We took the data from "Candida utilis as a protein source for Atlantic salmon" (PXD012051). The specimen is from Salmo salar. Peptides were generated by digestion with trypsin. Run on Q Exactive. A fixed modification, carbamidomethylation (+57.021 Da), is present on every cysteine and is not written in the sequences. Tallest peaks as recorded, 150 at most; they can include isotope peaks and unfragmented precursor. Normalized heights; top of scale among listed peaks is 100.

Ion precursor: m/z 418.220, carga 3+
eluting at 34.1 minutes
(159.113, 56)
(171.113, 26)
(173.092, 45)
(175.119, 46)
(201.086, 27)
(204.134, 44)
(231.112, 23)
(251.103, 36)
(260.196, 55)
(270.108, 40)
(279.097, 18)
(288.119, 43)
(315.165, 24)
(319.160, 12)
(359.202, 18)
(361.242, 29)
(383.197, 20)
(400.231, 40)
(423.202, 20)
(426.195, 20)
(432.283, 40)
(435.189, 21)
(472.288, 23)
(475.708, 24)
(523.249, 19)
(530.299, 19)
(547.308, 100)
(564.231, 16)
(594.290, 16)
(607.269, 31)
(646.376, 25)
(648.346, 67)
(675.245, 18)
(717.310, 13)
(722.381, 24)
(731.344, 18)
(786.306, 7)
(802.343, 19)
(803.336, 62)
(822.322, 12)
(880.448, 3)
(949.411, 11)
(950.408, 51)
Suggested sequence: AKDYEVDATIK
P(correct): 0.99
Other candidates: none close
Calculated monoisotopic mass: 1251.6347 Da
Bond coverage: 6 of 10
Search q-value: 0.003
Stretches of unproven order: A1-D3, Y4-E5, I10-K11
Fragment annotation:
y2: 260.196
internal-DAT-18: 270.108
internal-DAT: 288.119
b3: 315.165
y3: 361.242
y4: 432.283
y5: 547.308
b5: 607.269
y6: 646.376